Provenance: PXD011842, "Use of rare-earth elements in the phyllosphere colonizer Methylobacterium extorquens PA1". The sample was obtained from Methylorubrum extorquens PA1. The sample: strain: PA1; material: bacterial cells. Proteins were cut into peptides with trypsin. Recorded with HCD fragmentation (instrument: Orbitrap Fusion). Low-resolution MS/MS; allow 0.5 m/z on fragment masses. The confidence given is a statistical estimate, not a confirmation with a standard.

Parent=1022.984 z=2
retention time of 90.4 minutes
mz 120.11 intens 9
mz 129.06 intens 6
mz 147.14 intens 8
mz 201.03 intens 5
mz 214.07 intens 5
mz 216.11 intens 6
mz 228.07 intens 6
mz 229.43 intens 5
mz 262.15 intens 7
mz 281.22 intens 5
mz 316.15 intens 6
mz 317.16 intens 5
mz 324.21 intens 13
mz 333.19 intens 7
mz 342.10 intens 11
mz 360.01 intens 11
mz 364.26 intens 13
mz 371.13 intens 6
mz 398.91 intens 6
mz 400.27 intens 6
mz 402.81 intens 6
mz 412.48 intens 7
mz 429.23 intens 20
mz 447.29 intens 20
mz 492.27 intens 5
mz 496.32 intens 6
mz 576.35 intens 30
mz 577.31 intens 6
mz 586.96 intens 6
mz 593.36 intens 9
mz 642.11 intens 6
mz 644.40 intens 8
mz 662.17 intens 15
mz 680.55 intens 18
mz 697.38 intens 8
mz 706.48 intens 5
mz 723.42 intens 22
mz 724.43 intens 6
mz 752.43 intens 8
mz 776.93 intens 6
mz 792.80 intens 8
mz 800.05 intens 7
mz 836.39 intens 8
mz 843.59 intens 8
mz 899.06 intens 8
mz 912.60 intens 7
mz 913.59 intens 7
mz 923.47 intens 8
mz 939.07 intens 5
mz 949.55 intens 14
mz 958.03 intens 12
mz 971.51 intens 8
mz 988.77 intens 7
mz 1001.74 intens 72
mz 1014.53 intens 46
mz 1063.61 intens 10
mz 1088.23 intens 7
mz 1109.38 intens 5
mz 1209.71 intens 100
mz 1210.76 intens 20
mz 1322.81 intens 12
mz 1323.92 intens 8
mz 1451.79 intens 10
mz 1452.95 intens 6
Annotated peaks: 120.11: F immonium; 147.14: y1; 214.07: b2-H2O; 262.15: y2; 316.15: y3-NH3; 333.19: y3; 342.10: b3-H2O; 429.23: b4-H2O; 447.29: b4; 576.35: b5-H2O; 662.17: y11++; 706.48: b6-NH3; 723.42: b6; 724.43: b6 13C; 800.05: y13++; 836.39: b7; 843.59: y14++; 912.60: y7; 958.03: y16++; 1209.71: y10; 1210.76: y10 13C; 1322.81: y11; 1323.92: y11 13C; 1451.79: y12; 1452.95: y12 13C
Sequences that fit:
1) (+43.01)-STQSFEIPAEFREFADK [0.85]
PTMs: carbamylation on the N-terminus
Formula: C91H133N23O31
Intensity explained: 48%
Cleavages seen: 10 of 16